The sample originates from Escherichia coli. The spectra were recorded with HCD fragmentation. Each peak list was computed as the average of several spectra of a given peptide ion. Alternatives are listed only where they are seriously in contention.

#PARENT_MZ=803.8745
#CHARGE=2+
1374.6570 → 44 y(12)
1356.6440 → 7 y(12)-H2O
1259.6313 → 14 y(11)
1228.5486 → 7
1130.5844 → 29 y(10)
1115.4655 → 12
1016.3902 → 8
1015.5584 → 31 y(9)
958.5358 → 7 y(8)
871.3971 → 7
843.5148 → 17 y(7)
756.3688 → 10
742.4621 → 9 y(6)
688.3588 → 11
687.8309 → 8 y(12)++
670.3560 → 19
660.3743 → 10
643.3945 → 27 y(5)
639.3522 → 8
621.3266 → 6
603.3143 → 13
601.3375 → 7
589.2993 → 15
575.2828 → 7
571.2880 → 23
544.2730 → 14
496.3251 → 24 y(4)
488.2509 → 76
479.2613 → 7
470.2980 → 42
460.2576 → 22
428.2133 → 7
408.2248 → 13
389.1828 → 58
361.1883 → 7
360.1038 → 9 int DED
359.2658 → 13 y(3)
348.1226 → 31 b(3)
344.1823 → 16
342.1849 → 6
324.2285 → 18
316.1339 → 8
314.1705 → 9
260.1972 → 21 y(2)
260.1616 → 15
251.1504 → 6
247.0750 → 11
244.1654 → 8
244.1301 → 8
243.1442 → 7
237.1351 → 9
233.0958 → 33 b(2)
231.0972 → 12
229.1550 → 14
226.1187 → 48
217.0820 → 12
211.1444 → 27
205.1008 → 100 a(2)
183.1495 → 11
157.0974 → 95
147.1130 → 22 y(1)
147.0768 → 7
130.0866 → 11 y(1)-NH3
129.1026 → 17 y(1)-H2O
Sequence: TMDEDGDTVFHVLK
Estimated probability: 99%
Matched intensity: 38%
Backbone bonds with an ion: 12 of 13
Order taken from the database: T1-M2